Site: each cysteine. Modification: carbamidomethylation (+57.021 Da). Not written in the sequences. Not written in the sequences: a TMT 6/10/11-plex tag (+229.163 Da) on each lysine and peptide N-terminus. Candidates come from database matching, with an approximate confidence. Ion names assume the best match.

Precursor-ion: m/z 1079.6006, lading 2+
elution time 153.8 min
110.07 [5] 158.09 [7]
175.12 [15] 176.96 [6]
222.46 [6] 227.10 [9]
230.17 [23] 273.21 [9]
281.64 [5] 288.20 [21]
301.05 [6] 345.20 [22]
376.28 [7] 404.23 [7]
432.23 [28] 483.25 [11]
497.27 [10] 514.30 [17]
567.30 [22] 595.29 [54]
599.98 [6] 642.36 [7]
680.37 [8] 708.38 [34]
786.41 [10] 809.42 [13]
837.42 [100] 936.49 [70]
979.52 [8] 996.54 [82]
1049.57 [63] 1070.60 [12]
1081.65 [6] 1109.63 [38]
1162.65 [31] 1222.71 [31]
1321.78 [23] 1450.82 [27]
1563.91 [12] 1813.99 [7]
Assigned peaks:
175.12  y1
288.20  y2
514.30  y4
642.36  y5
786.41  y7
996.54  y9
1109.63  y10
1222.71  y11
1321.78  y12
1450.82  y13
1563.91  y14
1813.99  y16
345.20  b1
432.23  b2
595.29  b3
708.38  b4
837.42  b5
936.49  b6
1049.57  b7
1162.65  b8
158.09  y1-17
497.27  y4-17
979.52  y9-17
404.23  a2
567.30  a3
809.42  a5
1070.60  p-18^2
227.10  internal PE
483.25  internal PLGSQ
230.17  intact tag
Sequence: DSYIEVLLPLGSQPELR
Estimated probability: 99%
Mods: only the fixed ones; Monoisotopic mass: 2157.1884 Da; Source protein: HotDog ACOT-type domain-containing protein (ACOT9, A0ABI7VY20); Protein positions: 95-111; Measured neutral mass: 2157.187 Da; Residues the ladder does not order: P9-L10, G11-S12, P14-E15

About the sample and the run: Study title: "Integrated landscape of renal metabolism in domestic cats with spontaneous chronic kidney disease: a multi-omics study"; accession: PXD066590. The analysed material came from Felis catus. The sample: material: kidney cortex. Digestion was done with trypsin. The experiment used Orbitrap Fusion Lumos as its mass spectrometer.